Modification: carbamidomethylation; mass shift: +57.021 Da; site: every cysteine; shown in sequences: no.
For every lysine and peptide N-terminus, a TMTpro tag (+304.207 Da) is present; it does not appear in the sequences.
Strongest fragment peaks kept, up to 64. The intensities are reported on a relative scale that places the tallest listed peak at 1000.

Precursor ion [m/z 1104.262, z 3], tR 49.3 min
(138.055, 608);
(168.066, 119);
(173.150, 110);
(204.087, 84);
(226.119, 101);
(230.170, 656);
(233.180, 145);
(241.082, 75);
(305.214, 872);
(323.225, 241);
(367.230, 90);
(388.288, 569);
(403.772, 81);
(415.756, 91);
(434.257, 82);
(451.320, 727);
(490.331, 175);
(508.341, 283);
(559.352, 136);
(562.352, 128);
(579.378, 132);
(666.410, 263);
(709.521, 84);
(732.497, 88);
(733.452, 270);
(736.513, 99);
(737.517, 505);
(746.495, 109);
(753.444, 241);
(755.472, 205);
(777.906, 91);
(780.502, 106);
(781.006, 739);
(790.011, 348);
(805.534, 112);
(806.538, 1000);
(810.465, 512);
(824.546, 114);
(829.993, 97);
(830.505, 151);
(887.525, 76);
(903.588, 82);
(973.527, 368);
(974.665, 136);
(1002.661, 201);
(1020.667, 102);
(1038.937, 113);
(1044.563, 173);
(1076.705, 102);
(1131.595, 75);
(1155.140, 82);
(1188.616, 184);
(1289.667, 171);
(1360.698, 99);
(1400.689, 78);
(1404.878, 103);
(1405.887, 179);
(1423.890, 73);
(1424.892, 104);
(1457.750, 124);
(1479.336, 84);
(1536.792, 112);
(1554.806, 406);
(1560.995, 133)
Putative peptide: KS(ph)PVGKS(ph)PPATGSAYGSSQK [almost certain]
Modifications: phosphorylation on S2 and phosphorylation on S7; Formula: C115[13C]28H238N28[15N]8O47P2; Share of listed intensity explained: 51%; Bonds covered: 14 of 19; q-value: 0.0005; Precursor neutral mass: 3309.764 Da
Peak identities:
(138.055, 608) (unknown);
(168.066, 119) (unknown);
(173.150, 110) (unknown);
(204.087, 84) (unknown);
(226.119, 101) (unknown);
(230.170, 656) (unknown);
(233.180, 145) (unknown);
(241.082, 75) (unknown);
(305.214, 872) (whole tag);
(323.225, 241) (unknown);
(367.230, 90) (unknown);
(388.288, 569) (unknown);
(403.772, 81) (b2-H3PO4^2);
(415.756, 91) (unknown);
(434.257, 82) (unknown);
(451.320, 727) (y1);
(490.331, 175) (internal GK);
(508.341, 283) (unknown);
(559.352, 136) (unknown);
(562.352, 128) (y2-NH3);
(579.378, 132) (y2);
(666.410, 263) (y3);
(709.521, 84) (a1);
(732.497, 88) (unknown);
(733.452, 270) (unknown);
(736.513, 99) (unknown);
(737.517, 505) (b1);
(746.495, 109) (b6-H3PO4^2);
(753.444, 241) (y4);
(755.472, 205) (unknown);
(777.906, 91) (y13^2);
(780.502, 106) (unknown);
(781.006, 739) (unknown);
(790.011, 348) (unknown);
(805.534, 112) (unknown);
(806.538, 1000) (b2-H3PO4);
(810.465, 512) (y5);
(824.546, 114) (unknown);
(829.993, 97) (b7-H3PO4^2);
(830.505, 151) (unknown);
(887.525, 76) (unknown);
(903.588, 82) (b3-H3PO4);
(973.527, 368) (y6);
(974.665, 136) (unknown);
(1002.661, 201) (b4-H3PO4);
(1020.667, 102) (unknown);
(1038.937, 113) (unknown);
(1044.563, 173) (y7);
(1076.705, 102) (unknown);
(1131.595, 75) (y8);
(1155.140, 82) (y18-H3PO4^2);
(1188.616, 184) (y9);
(1289.667, 171) (y10);
(1360.698, 99) (y11);
(1400.689, 78) (unknown);
(1404.878, 103) (unknown);
(1405.887, 179) (unknown);
(1423.890, 73) (unknown);
(1424.892, 104) (unknown);
(1457.750, 124) (y12);
(1479.336, 84) (unknown);
(1536.792, 112) (y13-H2O);
(1554.806, 406) (y13);
(1560.995, 133) (unknown)

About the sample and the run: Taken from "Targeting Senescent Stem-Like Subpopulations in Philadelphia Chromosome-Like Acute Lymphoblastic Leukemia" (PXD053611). The specimen is from Mus musculus. The sample was digested using trypsin. Mass spectrometer Q Exactive HF, fragmentation HCD.